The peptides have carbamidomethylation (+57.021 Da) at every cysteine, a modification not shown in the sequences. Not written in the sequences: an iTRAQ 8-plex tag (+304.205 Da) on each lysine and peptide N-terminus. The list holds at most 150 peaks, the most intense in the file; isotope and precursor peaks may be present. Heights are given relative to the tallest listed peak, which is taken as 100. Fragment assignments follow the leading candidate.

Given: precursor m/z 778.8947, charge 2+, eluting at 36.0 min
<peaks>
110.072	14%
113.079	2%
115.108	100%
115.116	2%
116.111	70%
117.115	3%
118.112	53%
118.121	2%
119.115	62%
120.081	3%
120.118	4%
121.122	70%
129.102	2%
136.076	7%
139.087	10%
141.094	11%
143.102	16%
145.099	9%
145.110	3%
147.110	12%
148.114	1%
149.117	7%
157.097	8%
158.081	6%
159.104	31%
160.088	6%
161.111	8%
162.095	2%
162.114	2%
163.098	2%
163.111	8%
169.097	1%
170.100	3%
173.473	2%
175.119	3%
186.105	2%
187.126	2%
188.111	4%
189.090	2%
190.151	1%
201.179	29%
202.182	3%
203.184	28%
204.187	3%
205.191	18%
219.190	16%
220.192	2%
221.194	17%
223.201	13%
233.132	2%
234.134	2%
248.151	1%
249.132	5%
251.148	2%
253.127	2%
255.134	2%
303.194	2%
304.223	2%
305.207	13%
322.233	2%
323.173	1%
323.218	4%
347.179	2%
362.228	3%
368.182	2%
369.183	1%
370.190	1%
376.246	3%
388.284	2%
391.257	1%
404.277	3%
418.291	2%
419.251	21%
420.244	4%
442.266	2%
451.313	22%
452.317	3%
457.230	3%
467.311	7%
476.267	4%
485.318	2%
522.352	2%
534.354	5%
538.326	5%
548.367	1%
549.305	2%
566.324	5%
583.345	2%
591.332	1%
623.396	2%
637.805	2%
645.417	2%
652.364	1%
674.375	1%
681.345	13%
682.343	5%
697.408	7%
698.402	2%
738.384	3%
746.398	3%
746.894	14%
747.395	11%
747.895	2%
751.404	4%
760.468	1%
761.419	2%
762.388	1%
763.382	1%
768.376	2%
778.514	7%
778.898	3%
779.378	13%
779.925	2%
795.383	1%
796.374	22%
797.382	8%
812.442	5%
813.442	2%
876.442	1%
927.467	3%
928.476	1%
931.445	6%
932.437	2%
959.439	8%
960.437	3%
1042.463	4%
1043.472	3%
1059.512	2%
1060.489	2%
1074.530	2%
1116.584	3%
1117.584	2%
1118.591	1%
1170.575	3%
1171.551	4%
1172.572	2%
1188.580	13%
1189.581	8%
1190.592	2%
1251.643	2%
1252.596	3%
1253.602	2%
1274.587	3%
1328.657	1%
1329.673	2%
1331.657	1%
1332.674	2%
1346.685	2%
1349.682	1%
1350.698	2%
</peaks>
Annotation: tag reporter = 115.108 | tag reporter = 115.116 | tag reporter = 116.111 | tag reporter = 117.115 | tag reporter = 118.112 | tag reporter = 118.121 | tag reporter = 119.115 | tag reporter = 120.118 | tag reporter = 121.122 | imm. Y = 136.076 | a1 = 391.257 | b1 = 419.251 | y1 = 451.313 | y1 13C = 452.317 | y2-CH4SO = 534.354 | a2 = 538.326 | b2-NH3 = 549.305 | b2 = 566.324 | b3 = 681.345 | b3 13C = 682.343 | prec-CH4SO^2 = 746.894 | prec-CH4SO^2 13C = 747.395 | prec-CH4SO^2 13C2 = 747.895 | y3 = 761.419 | a4 = 768.376 | prec^2 = 778.898 | b4 = 796.374 | b4 13C = 797.382 | y4-CH4SO = 812.442 | y4-CH4SO 13C = 813.442 | y4 = 876.442 | y5-CH4SO = 927.467 | y5-CH4SO 13C = 928.476 | a5 = 931.445 | b5 = 959.439 | b5 13C = 960.437 | y6-CH4SO = 1074.530
Shortlist:
1. NFDDYM(+15.99)K: 99%
PTMs: oxidation on M6; Elemental formula: C55[13C]14H105N15[15N]2O21S; Error: -3.4 ppm; Intensity explained: 51%

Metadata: Biological source: Sus scrofa domesticus. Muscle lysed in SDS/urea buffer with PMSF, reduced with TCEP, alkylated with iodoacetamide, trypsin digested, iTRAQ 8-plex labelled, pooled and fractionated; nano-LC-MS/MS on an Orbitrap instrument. Experimental condition: run type: fraction series; strain: Duroc x Landrace x Large White crossbred; material: longissimus dorsi skeletal muscle; multiplexed diets: control (1.31% lysine), lysine deficiency (0.83% lysine), lysine rescue, pooled reference; fraction: 10. Protease for the digest: trypsin. Spectra were acquired by HCD fragmentation; the instrument was Orbitrap Fusion.